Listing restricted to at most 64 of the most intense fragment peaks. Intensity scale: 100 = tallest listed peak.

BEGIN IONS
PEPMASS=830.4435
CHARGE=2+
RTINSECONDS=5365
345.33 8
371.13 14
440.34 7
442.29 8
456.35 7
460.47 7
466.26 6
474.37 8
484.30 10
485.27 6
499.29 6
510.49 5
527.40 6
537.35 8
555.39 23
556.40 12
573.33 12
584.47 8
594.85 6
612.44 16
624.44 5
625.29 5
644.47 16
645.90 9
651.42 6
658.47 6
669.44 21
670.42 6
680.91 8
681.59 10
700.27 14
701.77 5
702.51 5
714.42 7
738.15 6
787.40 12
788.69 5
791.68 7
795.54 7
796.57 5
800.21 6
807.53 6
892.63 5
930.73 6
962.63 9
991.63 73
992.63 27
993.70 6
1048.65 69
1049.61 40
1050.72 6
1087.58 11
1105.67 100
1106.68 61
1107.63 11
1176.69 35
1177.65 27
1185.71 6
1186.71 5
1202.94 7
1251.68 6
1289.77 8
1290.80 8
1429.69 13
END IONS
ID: DAIALAGGPSYAVELGR (90%)
Modified residues: none
Theoretical neutral mass: 1658.8628 Da
Intensity explained: 72%
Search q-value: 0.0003
Observed mass: 1658.872 Da
Stretches of unproven order: D1-I3, P9-S10, L15-R17
Annotated peaks: 345.33 -> y3; 474.37 -> y4; 573.33 -> y5; 644.47 -> y6; 807.53 -> y7; 991.63 -> y9; 1048.65 -> y10; 1105.67 -> y11; 1176.69 -> y12; 1289.77 -> y13; 680.91 -> y14 2+; 371.13 -> b4; 484.30 -> b5; 555.39 -> b6; 612.44 -> b7; 669.44 -> b8; 1087.58 -> b12; 1186.71 -> b13; 466.26 -> b5-H2O; 537.35 -> b6-H2O; 651.42 -> b8-H2O; 527.40 -> a6; 584.47 -> a7; 670.42 -> b8 iso1; 992.63 -> y9 iso1; 1049.61 -> y10 iso1; 1106.68 -> y11 iso1; 1177.65 -> y12 iso1; 1290.80 -> y13 iso1

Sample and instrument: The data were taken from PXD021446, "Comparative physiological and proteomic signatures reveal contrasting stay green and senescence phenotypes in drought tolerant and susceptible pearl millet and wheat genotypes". Species in the dataset: Triticum aestivum and [Pennisetum] glaucum subsp. monodii. The digesting enzyme was trypsin. Note that the data were acquired on LTQ Orbitrap Elite with CID fragmentation. Fragment m/z values are accurate only to about 0.5.